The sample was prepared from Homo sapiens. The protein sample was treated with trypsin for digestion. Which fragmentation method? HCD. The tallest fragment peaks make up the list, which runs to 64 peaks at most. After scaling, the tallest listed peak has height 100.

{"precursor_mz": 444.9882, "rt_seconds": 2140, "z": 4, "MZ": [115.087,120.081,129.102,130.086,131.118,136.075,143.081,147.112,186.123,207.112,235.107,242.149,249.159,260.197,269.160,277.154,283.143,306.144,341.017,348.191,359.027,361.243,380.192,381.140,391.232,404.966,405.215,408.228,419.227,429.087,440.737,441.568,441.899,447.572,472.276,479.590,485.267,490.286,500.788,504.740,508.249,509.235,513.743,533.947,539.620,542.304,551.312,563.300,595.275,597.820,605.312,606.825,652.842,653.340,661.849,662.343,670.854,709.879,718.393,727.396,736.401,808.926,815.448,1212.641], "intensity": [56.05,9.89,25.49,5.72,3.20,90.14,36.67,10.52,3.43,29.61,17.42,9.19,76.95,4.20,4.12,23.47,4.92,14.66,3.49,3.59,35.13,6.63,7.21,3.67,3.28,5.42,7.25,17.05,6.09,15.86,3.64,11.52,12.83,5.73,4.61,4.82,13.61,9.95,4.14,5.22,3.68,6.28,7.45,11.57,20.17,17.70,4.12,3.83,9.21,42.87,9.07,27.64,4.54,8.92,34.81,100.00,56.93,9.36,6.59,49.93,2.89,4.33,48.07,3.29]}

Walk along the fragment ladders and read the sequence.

The neutral mass calculated from the precursor m/z 444.9882 and charge 4+ is 1775.924 Da.

y fragments, read from the C-terminus, starting with one water and one proton (19.018):
y1 147.112: +128.094 = K
y2 260.197: +113.085 = L/I
y3 361.243: +101.046 = T
y4 490.286: +129.043 = E
y5 605.312: +115.026 = D
y6 718.393: +113.081 = L/I
y7 815.448: +97.055 = P
The last y ion falls 961.48 short of MH+, which corresponds to residues not identified by this step

Stepping through the b ions from the N-terminus, beginning from a proton (1.007):
b2 143.081: +142.074 = a gap consistent with A + A
b3 306.144: +163.063 = Y
b4 419.227: +113.083 = L/I

Across the two ladders, b 419.227 to the complement of y 815.448: 543.26 = residues not identified by this step

The steps fix (142.074 Da)YL(543.26 Da)PLDETLK, where a mass stands for residues that they leave open. Any L could be I.

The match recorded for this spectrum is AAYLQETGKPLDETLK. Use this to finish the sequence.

Gap 142.074 -> AA (142.074)
Gap 543.26 -> QETGK (543.265)
The peptide's calculated mass is 1775.931 Da.

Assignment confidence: 0.99
What each peak is: 115.087 = a2 | 129.102 = y1-H2O | 130.086 = y1-NH3 | 136.075 = imm(Y) | 143.081 = b2 | 147.112 = y1 | 186.123 = internal GK | 207.112 = internal AY-CO | 235.107 = internal AY | 242.149 = internal LQ | 249.159 = internal YL-CO | 260.197 = y2 | 277.154 = internal YL | 306.144 = b3 | 348.191 = internal AYL | 361.243 = y3 | 391.232 = a4 | 405.215 = internal YLQ | 408.228 = y7^2 | 419.227 = b4 | 440.737 = p-NH3^4 | 472.276 = y8^2 | 490.286 = y4 | 500.788 = y9^2 | 542.304 = y10-H2O^2 | 551.312 = y10^2 | 605.312 = y5 | 606.825 = y11-H2O^2 | 670.854 = y12-H2O^2 | 718.393 = y6 | 727.396 = y13-H2O^2 | 736.401 = y13^2 | 808.926 = y14-H2O^2 | 815.448 = y7 | 1212.641 = y11-H2O